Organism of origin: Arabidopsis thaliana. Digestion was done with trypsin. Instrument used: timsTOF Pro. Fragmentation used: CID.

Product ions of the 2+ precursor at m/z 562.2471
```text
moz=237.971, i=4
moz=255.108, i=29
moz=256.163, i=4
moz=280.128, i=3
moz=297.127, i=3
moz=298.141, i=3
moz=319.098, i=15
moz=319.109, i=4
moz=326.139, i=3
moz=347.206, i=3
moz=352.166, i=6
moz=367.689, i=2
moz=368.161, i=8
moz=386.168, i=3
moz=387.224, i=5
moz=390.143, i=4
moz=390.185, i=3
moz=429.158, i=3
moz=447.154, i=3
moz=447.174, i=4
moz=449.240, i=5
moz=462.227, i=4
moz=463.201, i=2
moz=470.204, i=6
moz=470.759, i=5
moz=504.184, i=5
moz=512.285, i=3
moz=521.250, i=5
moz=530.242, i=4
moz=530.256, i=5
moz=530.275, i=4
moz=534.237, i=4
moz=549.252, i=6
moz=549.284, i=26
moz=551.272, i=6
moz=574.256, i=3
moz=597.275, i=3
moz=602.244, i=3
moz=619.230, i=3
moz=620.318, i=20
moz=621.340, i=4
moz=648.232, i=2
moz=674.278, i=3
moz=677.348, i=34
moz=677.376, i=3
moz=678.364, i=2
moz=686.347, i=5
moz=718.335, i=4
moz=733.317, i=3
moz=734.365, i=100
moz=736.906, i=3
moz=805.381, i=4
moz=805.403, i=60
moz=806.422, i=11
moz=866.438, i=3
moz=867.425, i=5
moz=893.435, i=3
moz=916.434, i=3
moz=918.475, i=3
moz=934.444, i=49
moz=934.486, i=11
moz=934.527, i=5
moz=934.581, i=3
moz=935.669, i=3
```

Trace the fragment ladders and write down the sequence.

Precursor record: m/z 562.2471 | charge 2+ | neutral mass 1122.480 Da.

y series | from C-terminus | start H2O + H+ (19.018):
y ion 549.284: +530.266 = a gap of unknown composition
y ion 620.318: +71.034 = A
y ion 677.348: +57.030 = G
y ion 734.365: +57.017 = G
y ion 805.403: +71.038 = A
y ion 934.444: +129.041 = E
Subtract the last y ion from the whole peptide (MH+): 189.04 = M(+15.99) with the terminal +42.01

Reading from the N-terminal end, the b series starts at a proton (1.007):
b ion 319.098: +318.091 = a gap of unknown composition
b ion 390.143: +71.045 = A
b ion 447.154: +57.011 = G
b ion 504.184: +57.030 = G

That gives (ac)-M(ox)EAGGA[gap 530.266]; these steps do not settle the rest.

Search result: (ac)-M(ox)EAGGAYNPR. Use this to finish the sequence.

530.266 Da is YNPR, whose residues add up to 530.260.
Total: 1122.476 Da calculated, 1122.480 Da from the precursor.

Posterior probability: 99%
Fragment ions:
549.28  y4+
620.32  y5+ +A
677.35  y6+ +G
734.37  y7+ +G
367.69  y7++
805.40  y8+ +A
934.44  y9+ +E
319.10  b2+ +(ac)-M(ox)E
390.14  b3+ +A
447.15  b4+ +G
504.18  b5+ +G
916.43  y9-H2O+
326.14  b3-CH4SO+